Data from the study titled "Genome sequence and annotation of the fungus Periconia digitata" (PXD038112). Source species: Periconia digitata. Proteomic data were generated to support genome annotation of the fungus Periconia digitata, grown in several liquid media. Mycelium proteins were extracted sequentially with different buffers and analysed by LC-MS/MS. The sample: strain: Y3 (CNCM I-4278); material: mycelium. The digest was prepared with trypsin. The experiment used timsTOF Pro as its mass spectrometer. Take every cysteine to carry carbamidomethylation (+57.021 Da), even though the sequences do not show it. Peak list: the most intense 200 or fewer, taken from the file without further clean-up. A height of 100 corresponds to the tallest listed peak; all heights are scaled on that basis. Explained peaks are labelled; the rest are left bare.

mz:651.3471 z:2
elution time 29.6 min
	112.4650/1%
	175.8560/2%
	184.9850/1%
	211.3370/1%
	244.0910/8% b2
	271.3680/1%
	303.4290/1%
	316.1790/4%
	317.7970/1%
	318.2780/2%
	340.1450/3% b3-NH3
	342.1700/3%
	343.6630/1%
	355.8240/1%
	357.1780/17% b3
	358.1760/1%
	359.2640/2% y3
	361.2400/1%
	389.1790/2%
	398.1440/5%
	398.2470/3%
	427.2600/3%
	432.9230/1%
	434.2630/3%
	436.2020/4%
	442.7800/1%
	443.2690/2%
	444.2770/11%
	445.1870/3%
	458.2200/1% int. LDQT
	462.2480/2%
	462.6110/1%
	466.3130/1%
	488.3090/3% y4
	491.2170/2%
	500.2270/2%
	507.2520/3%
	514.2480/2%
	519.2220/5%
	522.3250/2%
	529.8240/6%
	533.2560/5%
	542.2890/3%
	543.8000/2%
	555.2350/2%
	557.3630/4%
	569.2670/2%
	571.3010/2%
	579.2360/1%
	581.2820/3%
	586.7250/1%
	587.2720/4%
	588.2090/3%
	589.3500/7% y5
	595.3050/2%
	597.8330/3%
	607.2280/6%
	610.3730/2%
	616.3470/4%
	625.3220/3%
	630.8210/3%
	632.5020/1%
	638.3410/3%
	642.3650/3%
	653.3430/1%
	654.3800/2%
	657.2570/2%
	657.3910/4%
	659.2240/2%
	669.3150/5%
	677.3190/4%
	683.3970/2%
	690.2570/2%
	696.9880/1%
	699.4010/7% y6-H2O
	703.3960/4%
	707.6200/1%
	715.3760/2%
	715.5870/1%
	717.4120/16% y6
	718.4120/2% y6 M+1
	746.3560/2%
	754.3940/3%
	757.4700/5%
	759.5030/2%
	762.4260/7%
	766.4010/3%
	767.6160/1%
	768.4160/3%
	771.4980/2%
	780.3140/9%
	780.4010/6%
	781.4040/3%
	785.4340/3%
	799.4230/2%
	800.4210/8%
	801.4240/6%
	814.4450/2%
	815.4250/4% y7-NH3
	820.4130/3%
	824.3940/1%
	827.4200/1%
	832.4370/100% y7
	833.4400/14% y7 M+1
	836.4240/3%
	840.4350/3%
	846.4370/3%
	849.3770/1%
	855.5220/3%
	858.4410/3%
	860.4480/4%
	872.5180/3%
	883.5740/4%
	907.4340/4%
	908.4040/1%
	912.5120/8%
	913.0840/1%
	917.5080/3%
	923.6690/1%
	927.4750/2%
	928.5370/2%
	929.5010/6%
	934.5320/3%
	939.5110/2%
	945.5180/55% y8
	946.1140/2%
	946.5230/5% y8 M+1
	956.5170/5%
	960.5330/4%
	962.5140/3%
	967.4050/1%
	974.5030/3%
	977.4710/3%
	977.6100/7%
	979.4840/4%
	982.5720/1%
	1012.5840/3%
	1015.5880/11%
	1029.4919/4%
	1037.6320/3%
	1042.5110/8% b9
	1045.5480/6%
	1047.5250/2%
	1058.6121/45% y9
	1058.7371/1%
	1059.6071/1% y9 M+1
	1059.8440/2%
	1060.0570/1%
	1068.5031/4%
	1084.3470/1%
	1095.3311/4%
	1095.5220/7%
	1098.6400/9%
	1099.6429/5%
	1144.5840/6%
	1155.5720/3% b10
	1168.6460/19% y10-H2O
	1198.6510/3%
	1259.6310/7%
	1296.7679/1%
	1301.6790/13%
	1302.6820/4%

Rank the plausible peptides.
1) DQLLDQTEVLK (99%)